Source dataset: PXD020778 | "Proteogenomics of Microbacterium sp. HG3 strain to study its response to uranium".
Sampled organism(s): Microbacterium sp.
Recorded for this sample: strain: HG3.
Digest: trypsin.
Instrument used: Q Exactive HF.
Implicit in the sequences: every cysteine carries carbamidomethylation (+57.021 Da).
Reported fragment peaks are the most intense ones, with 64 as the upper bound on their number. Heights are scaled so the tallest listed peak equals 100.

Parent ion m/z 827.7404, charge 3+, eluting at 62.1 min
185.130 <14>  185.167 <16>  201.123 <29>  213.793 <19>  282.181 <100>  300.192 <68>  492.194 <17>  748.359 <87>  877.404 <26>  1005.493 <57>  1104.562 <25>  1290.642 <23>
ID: ISVLASEPCYAWVKEPGSASSSR
Assignment confidence: 0.90
Modifications: only the fixed ones | Chemical formula: C108H169N29O36S | Intensity explained: 90% | Precursor neutral mass: 2480.199 Da
Fragment annotation:
- b(3)-H2O, 282.181
- y(8), 748.359
- b(3), 300.192
- y(10), 1005.493
- b(2), 201.123
- y(9), 877.404
- y(11), 1104.562
- y(12), 1290.642
- internal-PCYA, 492.194